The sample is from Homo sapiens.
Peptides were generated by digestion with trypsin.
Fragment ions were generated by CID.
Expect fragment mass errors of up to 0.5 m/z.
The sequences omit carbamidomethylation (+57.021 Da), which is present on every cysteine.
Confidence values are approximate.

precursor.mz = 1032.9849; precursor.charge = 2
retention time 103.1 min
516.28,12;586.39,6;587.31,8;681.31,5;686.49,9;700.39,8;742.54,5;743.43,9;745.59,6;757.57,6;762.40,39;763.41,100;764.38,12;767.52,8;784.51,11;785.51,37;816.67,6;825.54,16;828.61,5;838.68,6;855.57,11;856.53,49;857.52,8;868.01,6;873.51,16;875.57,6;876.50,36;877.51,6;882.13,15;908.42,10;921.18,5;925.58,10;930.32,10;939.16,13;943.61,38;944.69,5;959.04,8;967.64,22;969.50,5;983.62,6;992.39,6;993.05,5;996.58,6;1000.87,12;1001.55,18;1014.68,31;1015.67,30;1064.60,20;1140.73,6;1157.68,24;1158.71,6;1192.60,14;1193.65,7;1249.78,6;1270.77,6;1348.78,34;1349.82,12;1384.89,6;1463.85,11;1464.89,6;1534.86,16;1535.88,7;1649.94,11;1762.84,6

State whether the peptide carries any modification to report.
Yes. Mods: oxidation on M3.

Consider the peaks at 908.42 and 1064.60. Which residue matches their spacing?
The separation is 156.18, consistent with arginine (R) at residue mass 156.10.

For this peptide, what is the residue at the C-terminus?
Leucine or isoleucine (L/I)

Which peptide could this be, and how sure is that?
FEM[Oxidation]EQNLRQGVDADINGL - 0.99

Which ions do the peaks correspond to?
681.31 -> b5+, 700.39 -> y7-NH3+, 825.54 -> b14++, 855.57 -> y9-H2O+, 856.53 -> y9-NH3+, 857.52 -> y9-NH3+ isotope, 873.51 -> y9+, 882.13 -> b15++, 908.42 -> b7+, 939.16 -> b16++, 967.64 -> b17++, 983.62 -> y10-H2O+, 1001.55 -> y10+, 1064.60 -> b8+, 1140.73 -> y11-NH3+, 1157.68 -> y11+, 1158.71 -> y11+ isotope, 1192.60 -> b9+, 1193.65 -> b9+ isotope, 1249.78 -> b10+, 1270.77 -> y12+, 1348.78 -> b11+, 1349.82 -> b11+ isotope, 1384.89 -> y13+, 1463.85 -> b12+, 1464.89 -> b12+ isotope, 1534.86 -> b13+, 1535.88 -> b13+ isotope, 1649.94 -> b14+, 1762.84 -> b15+

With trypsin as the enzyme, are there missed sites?
1, after R8.